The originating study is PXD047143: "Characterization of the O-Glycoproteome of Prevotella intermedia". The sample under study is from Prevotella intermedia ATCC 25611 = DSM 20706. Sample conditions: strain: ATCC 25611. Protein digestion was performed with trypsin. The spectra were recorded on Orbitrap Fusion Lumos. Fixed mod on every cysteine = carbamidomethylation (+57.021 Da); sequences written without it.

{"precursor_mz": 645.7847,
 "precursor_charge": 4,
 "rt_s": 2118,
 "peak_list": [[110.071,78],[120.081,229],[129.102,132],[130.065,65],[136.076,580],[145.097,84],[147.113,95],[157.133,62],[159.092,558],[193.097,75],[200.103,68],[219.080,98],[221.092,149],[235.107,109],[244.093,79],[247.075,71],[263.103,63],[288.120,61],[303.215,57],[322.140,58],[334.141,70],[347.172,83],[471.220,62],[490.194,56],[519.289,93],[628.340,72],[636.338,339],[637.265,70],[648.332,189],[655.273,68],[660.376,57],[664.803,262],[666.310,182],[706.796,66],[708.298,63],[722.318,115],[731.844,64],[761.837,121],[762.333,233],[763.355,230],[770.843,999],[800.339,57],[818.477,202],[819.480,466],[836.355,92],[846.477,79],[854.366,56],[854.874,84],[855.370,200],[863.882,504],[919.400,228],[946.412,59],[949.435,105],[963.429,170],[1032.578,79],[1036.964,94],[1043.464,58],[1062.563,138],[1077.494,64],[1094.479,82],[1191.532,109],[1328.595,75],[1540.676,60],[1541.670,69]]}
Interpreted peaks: 147.113 [y1], 303.215 [y2], 519.289 [y4], 648.332 [y5], 763.355 [y6], 949.435 [y7], 1077.494 [y8], 1191.532 [y9], 1328.595 [y10], 664.803 [y10^2], 722.318 [y11^2], 1540.676 [y12], 770.843 [y12^2], 863.882 [y13^2], 963.429 [y15^2], 1036.964 [y16^2], 1094.479 [y17^2], 221.092 [b2], 322.140 [b3], 655.273 [b6], 854.366 [b8], 129.102 [y1-18], 761.837 [y12-18^2], 762.333 [y12-17^2], 854.874 [y13-18^2], 855.370 [y13-17^2], 919.400 [y14-17^2], 490.194 [b5-18], 637.265 [b6-18], 708.298 [b7-18], 836.355 [b8-18], 193.097 [a2], 200.103 [internal AQ], 235.107 [internal DF-28], 263.103 [internal DF], 288.120 [internal TAD], 334.141 [internal ADF], 347.172 [internal FAQ], 110.071 [Imm-H], 120.081 [Imm-F], 136.076 [Imm-Y], 159.092 [Imm-W], 1541.670 [y12 isotope]
Ranking:
1) YGTADFAQWPDHNQWDESERK - 0.99
Modifications: none
Calculated mass: 2579.1102 Da
Precursor mass error: -0.2 ppm
Explained intensity: 74%
Precursor neutral mass: 2579.110 Da
Residues whose order the peaks leave open: Y1-G2, A7-Q8, S18-E19